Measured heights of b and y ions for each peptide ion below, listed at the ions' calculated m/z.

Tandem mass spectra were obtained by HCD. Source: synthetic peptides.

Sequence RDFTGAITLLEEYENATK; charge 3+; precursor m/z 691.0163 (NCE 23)
> 147.113 158 y1
> 248.160 132 y2
> 319.198 53 y3
> 363.177 13 y6++
> 381.201 53 b7++
> 431.725 434 b8++
> 433.241 171 y4
> 488.267 342 b9++
> 492.219 26 y8++
> 544.809 540 b10++
> 548.761 105 y9++
> 562.283 211 y5
> 605.304 79 y10++
> 609.330 211 b11++
> 648.310 211 b6
> 655.827 79 y11++
> 673.851 158 b12++
> 725.346 474 y6
> 761.394 290 b7
> 854.389 553 y7
> 862.442 382 b8
> 912.444 118 b16++
> 975.526 592 b9
> 983.432 1000 y8
> 1088.610 145 b10
> 1096.516 513 y9
> 1209.600 79 y10
> 1217.652 26 b11
> 1310.647 26 y11

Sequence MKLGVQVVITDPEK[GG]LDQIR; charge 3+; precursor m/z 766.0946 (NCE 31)
> 175.119 120 y1
> 260.143 140 b2
> 373.227 90 b3
> 378.725 60 b7++
> 416.262 70 y3
> 428.260 50 b8++
> 443.759 50 y6++
> 529.317 50 b5
> 531.289 150 y4
> 556.807 1000 y8++
> 614.320 60 y9++
> 644.373 260 y5
> 657.375 50 b6
> 664.844 50 y10++
> 721.386 60 y11++
> 756.444 200 b7
> 855.512 240 b8
> 886.510 170 y6
> 968.596 110 b9
> 1015.553 130 y7
> 1019.071 90 y17++
> 1112.606 460 y8
> 1184.671 250 b11
> 1227.633 100 y9
> 1328.680 220 y10
> 1441.765 100 y11
> 1540.833 50 y12

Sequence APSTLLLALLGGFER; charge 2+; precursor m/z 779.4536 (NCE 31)
> 169.097 140 b2
> 175.119 200 y1
> 256.129 80 b3
> 357.177 120 b4
> 470.261 270 b5
> 508.251 190 y4
> 565.273 670 y5
> 583.345 250 b6
> 678.357 510 y6
> 696.429 100 b7
> 767.466 150 b8
> 791.441 640 y7
> 862.478 1000 y8
> 880.550 100 b9
> 975.562 890 y9
> 1088.646 810 y10
> 1302.778 200 y12
> 1389.810 240 y13

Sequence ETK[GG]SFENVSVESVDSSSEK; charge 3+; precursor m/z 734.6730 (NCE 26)
> 147.113 100 y1
> 231.098 30 b2
> 363.187 50 y3
> 450.219 70 y4
> 473.235 40 b3
> 475.714 70 b7++
> 525.249 70 b8++
> 533.749 50 y10++
> 537.251 240 y5
> 560.267 100 b4
> 568.765 50 b9++
> 577.265 70 y11++
> 618.299 40 b10++
> 652.278 440 y6
> 682.820 50 b11++
> 707.336 80 b5
> 726.336 100 b12++
> 751.347 260 y7
> 836.378 70 b6
> 838.379 730 y8
> 950.421 240 b7
> 967.421 1000 y9
> 986.461 50 y17++
> 1049.490 100 b8
> 1066.490 380 y10
> 1136.522 140 b9
> 1153.522 590 y11

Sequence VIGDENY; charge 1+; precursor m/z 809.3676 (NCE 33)
> 182.081 550 y1
> 213.160 1000 b2
> 270.181 240 b3
> 296.124 650 y2
> 385.208 520 b4
> 425.167 230 y3
> 514.251 360 b5
> 540.194 130 y4
> 597.215 120 y5
> 628.294 270 b6
> 710.299 210 y6

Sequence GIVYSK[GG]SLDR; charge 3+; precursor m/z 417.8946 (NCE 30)
> 171.113 350 b2
> 175.119 370 y1
> 270.181 80 b3
> 290.146 120 y2
> 366.704 60 y5++
> 381.711 210 b6++
> 403.230 130 y3
> 410.220 220 y6++
> 490.262 770 y4
> 491.751 290 y7++
> 541.285 60 y8++
> 732.400 290 y5
> 762.414 100 b6
> 819.432 1000 y6
> 982.495 190 y7

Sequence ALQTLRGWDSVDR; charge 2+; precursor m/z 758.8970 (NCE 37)
> 175.119 990 y1
> 185.128 140 b2
> 290.146 60 y2
> 313.187 110 b3
> 389.214 30 y3
> 414.235 90 b4
> 476.246 1000 y4
> 495.741 10 y8++
> 527.319 20 b5
> 552.283 40 y9++
> 591.273 100 y5
> 602.807 30 y10++
> 666.836 40 y11++
> 683.420 120 b6
> 740.441 30 b7
> 777.353 60 y6
> 834.374 400 y7
> 926.521 40 b8
> 1041.548 710 b9
> 1128.580 100 b10
> 1227.648 40 b11
> 1342.675 320 b12

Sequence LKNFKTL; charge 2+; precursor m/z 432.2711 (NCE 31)
> 132.102 610 y1
> 233.150 630 y2
> 242.186 480 b2
> 316.200 40 b5++
> 356.229 300 b3
> 361.245 790 y3
> 366.724 320 b6++
> 375.729 910 y6++
> 503.298 180 b4
> 508.313 230 y4
> 622.356 1000 y5
> 631.393 200 b5
> 732.440 170 b6
> 750.451 750 y6

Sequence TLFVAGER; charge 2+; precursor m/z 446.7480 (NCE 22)
> 175.119 10 y1
> 215.139 570 b2
> 339.682 140 y6++
> 361.183 120 y3
> 362.207 160 b3
> 396.224 20 y7++
> 432.220 350 y4
> 461.276 30 b4
> 531.289 310 y5
> 678.357 1000 y6
> 791.441 10 y7

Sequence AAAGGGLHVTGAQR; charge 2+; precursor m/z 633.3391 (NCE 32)
> 143.081 240 b2
> 175.119 160 y1
> 214.119 80 b3
> 271.140 30 b4
> 303.178 70 y2
> 328.162 20 b5
> 374.215 40 y3
> 384.709 380 y7++
> 385.183 90 b6
> 431.236 230 y4
> 441.251 70 y8++
> 469.762 110 y9++
> 498.267 270 b7
> 526.783 610 y11++
> 532.284 830 y5
> 562.302 1000 y12++
> 597.821 340 y13++
> 631.352 730 y6
> 635.326 320 b8
> 734.394 220 b9
> 768.411 970 y7
> 835.442 50 b10
> 881.495 120 y8
> 892.464 20 b11
> 938.517 170 y9
> 963.501 50 b12
> 995.538 180 y10
> 1052.560 390 y11
> 1091.559 40 b13
> 1123.597 230 y12